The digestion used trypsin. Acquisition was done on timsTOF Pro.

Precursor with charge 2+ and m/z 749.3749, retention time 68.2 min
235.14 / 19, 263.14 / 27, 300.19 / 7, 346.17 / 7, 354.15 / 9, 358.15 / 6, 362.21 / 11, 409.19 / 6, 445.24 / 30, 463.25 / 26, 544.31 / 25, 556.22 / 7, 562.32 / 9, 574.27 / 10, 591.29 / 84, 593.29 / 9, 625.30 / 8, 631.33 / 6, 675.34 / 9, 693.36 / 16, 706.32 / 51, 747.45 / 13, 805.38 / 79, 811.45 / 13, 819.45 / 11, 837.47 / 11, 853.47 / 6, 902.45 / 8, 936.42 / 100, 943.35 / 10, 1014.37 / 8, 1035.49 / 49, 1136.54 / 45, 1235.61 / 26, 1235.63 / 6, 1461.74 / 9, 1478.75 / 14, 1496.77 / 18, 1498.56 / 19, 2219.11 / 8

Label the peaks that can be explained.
{"936.42": "y8", "591.29": "y5", "805.38": "y7", "706.32": "y6", "1035.49": "y9", "1136.54": "y10", "445.24": "b4-H2O", "263.14": "b2", "1235.61": "y11", "463.25": "b4", "544.31": "b5-H2O", "235.14": "a2", "693.36": "b6", "362.21": "b3", "574.27": "y5-NH3", "562.32": "b5", "675.34": "b6-H2O", "346.17": "y3-NH3", "300.19": "internal-VVT"}

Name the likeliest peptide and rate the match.
YVVTVMVDPMSTR
Est. probability: 99%

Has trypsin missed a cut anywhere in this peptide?
Zero.

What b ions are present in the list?
b2, b3, b4, b5 and b6.

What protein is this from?
Complement component C3-4 (Q9DDV9, Oncorhynchus mykiss), residues 905 to 917 (not unique: other genes encoding it, 2).

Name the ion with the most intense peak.
m/z 936.42 is due to y8, that is, the last 8 residues (MVDPMSTR), charge 1+.